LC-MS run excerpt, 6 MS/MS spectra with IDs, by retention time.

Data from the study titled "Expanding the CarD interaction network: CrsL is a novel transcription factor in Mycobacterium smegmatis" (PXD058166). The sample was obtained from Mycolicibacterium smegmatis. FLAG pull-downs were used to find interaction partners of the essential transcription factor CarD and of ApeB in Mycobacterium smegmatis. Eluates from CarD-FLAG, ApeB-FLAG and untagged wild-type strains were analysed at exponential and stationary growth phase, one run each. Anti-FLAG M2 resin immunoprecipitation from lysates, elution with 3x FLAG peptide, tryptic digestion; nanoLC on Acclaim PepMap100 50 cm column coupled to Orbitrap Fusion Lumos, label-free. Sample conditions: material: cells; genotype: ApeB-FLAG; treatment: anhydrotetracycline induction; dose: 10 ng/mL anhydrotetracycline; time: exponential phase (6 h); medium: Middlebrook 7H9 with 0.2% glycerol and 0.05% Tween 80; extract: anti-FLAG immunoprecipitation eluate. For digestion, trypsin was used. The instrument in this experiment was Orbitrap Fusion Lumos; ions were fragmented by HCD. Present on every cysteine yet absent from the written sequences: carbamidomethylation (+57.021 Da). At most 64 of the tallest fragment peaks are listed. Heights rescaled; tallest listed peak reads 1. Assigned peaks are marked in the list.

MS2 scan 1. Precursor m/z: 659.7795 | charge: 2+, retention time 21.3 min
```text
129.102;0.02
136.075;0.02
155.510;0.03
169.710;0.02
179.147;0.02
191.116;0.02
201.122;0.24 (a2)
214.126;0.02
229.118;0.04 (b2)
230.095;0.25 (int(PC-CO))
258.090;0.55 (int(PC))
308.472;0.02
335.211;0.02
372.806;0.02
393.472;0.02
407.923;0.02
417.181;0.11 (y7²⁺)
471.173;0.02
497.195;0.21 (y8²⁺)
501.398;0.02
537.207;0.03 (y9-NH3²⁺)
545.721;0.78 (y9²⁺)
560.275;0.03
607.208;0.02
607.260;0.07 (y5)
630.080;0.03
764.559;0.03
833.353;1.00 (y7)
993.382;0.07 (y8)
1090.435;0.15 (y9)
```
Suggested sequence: DIPCPECNGTR (confidence 90%)
Error: +0.2 ppm; Bond coverage: 4 of 10; Protein match: UvrABC system protein A (uvrA, A0QYW4); Protein's organism: Mycolicibacterium smegmatis

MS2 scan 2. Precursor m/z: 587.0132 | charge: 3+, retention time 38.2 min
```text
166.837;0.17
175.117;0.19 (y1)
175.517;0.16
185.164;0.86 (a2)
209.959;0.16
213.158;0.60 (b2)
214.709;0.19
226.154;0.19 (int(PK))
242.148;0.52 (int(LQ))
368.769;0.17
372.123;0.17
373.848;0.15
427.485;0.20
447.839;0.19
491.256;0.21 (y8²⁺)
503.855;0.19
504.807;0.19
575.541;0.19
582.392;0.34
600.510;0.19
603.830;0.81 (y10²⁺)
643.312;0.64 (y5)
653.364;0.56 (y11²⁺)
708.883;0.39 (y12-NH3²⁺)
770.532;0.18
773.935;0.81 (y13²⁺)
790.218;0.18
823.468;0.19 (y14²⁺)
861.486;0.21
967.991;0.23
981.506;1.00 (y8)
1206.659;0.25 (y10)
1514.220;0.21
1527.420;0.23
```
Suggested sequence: IVLQVPKPLQPQQDR (confidence 99%)
Error: +1.5 ppm; Bond coverage: 7 of 14; Protein match: Polyketide synthase (pks, Q3L885); Protein's organism: Mycolicibacterium smegmatis

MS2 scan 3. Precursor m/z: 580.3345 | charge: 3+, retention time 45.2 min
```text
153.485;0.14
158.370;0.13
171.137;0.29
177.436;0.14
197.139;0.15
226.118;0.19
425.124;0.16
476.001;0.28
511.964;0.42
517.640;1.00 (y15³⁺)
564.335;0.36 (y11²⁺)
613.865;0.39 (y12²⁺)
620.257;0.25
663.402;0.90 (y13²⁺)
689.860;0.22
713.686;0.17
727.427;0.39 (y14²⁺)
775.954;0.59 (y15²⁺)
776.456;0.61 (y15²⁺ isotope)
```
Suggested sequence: STPQVVSLANRVIAGAR (confidence 90%)
Error: -1.9 ppm; Bond coverage: 5 of 16

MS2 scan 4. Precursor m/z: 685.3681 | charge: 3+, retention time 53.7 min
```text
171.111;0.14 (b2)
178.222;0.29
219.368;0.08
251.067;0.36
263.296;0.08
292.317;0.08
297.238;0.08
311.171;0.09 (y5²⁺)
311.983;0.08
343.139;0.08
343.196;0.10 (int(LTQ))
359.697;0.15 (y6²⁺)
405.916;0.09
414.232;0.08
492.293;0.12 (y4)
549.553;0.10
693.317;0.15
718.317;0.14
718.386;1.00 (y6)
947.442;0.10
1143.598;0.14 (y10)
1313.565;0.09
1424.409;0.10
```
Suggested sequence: AVLTQPVDSPQSIPEVFAR (confidence 90%)
Error: -0.9 ppm; Bond coverage: 5 of 18; Protein match: Linear gramicidin synthetase subunit D (mps2, Q3L891); Protein's organism: Mycolicibacterium smegmatis

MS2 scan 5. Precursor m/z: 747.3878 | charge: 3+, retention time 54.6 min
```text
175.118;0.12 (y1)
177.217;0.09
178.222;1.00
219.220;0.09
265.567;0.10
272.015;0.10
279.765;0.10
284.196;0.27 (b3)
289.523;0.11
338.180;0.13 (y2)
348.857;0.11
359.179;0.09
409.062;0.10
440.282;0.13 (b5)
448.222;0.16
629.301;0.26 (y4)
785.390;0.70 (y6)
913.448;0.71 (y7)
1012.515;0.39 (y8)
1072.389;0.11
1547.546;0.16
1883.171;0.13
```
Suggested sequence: VAIVGVGNCASSLVQGVQYYR (confidence 90%)
Error: -0.2 ppm; Bond coverage: 8 of 20; Protein match: Inositol-3-phosphate synthase (ino1, A0R7G6); Protein's organism: Mycolicibacterium smegmatis

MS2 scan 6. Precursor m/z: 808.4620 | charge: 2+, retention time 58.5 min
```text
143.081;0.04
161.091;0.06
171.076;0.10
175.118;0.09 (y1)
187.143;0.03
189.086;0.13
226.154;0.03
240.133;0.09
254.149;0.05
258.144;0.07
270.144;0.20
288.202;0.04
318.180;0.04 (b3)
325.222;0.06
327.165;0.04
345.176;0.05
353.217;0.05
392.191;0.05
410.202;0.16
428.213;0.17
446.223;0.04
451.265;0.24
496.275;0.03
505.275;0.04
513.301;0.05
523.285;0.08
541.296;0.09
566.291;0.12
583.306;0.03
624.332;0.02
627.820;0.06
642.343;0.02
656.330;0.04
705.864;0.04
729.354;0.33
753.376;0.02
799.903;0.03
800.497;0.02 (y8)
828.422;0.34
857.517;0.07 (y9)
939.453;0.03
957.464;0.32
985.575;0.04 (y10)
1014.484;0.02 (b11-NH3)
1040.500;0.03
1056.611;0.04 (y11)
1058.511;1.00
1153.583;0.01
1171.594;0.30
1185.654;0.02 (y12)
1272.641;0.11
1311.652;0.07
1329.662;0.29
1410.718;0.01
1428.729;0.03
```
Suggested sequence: LGFLEAQGGGTILLAR (confidence 90%)
Error: +0.1 ppm; Bond coverage: 7 of 15; Protein match: Fatty acid synthase (MSMEI_4637, I7GCU8); Protein's organism: Mycolicibacterium smegmatis
Likely also present: STVGTITEVYDYLR/2 at m/z 808.91, with b2 189.086, y2 288.202, b4 345.176, b5 446.223, y3 451.265, y4 566.291, y5 729.354, y6 828.422, y7 957.464, y8 1058.511, y9 1171.594, y10 1272.641, y11 1329.662, y12 1428.729